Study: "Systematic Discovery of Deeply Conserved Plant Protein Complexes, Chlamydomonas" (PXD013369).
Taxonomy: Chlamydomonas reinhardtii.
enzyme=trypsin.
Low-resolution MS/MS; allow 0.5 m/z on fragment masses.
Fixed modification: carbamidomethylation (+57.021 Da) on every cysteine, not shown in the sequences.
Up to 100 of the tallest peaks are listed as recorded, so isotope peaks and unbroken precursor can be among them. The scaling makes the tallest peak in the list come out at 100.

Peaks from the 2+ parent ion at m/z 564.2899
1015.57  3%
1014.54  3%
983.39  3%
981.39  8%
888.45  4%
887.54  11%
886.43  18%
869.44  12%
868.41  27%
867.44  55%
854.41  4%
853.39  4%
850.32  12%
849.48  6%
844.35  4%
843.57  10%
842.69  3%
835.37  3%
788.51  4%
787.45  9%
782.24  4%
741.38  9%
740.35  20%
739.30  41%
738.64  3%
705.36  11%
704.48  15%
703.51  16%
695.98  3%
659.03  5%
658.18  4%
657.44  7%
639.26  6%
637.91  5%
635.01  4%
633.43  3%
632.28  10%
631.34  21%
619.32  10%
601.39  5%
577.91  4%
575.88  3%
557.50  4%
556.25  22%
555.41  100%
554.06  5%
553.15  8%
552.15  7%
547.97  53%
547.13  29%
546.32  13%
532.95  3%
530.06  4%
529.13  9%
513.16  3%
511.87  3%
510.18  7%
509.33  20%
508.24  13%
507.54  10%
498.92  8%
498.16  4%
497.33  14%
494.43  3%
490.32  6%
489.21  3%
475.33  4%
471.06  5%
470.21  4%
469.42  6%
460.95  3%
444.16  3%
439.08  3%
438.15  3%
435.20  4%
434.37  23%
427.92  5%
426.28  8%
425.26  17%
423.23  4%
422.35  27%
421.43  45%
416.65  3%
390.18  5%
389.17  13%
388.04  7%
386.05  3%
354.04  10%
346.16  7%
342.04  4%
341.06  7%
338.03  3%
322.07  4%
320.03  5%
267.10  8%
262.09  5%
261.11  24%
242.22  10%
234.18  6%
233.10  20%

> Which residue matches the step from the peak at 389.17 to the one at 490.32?
Taking the difference yields 101.15, in agreement with threonine (T), residue mass 101.05.

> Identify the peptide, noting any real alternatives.
#1 IFQTEYAQK - near certain, 99%

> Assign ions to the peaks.
233.10,a2
261.11,b2
346.16,y3
389.17,b3
434.37,y7²⁺
490.32,b4
509.33,y4
510.18,y4 iso1
555.41,parent-H2O²⁺
619.32,b5
739.30,y6
740.35,y6 iso1
782.24,b6
835.37,b7-H2O
850.32,y7-NH3
853.39,b7
867.44,y7
868.41,y7 iso1
981.39,b8
1014.54,y8

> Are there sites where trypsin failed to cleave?
None were missed.

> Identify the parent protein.
Proteasome subunit alpha type-3 (CHLRE_14g619550v5, A8HP17), residues 21 to 29.

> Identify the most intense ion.
The annotation at m/z 555.41 is parent-H2O²⁺, which stands for the whole peptide after loss of water.